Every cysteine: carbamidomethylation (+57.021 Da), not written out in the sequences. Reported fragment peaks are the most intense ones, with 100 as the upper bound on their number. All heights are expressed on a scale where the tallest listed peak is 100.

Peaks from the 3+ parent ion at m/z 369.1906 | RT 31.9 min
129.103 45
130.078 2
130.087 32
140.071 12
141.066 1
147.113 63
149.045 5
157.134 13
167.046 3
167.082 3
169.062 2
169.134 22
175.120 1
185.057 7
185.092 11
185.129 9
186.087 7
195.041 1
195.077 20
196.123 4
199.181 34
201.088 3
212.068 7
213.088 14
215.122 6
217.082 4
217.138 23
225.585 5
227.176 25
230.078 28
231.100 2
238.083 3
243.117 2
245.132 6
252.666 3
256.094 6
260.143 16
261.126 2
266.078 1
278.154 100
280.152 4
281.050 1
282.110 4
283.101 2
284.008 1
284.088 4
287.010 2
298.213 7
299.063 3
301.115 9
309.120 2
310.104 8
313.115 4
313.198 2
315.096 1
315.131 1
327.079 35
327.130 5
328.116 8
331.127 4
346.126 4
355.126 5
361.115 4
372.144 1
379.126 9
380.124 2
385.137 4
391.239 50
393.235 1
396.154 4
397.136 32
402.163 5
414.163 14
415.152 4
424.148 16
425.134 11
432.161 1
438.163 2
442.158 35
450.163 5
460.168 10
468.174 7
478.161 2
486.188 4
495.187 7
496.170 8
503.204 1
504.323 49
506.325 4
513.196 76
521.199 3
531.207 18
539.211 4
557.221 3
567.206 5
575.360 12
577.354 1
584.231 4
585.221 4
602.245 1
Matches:
  ETDNAAIIMK | tentative, 60%
  ETN[Deamidated]NAAIIMK | speculative, 15%
  ETNN[Deamidated]AAIIMK | speculative, 10%
Fragment annotation for the leading candidate: {"129.103": "y1-H2O", "130.087": "y1-NH3", "147.113": "y1", "157.134": "AI-CO internal", "185.129": "AI internal", "186.087": "NA internal", "196.123": "y3++", "199.181": "II-CO internal", "213.088": "b2-H2O", "217.082": "TD internal", "217.138": "IM-CO internal", "227.176": "II internal", "230.078": "DN internal", "231.100": "b2", "245.132": "IM internal", "252.666": "y4++", "260.143": "y2-H2O", "261.126": "y2-NH3", "278.154": "y2", "298.213": "AII internal", "301.115": "DNA internal", "313.115": "TDN-H2O internal", "328.116": "b3-H2O", "331.127": "TDN internal", "346.126": "b3", "391.239": "y3", "402.163": "TDNA internal", "442.158": "b4-H2O", "460.168": "b4", "504.323": "y4", "513.196": "b5-H2O", "531.207": "b5", "575.360": "y5", "584.231": "b6-H2O", "585.221": "b6-NH3", "602.245": "b6"}

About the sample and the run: The sample material stems from Homo sapiens. Peptides were produced with trypsin as the protease. Spectra were acquired by HCD fragmentation.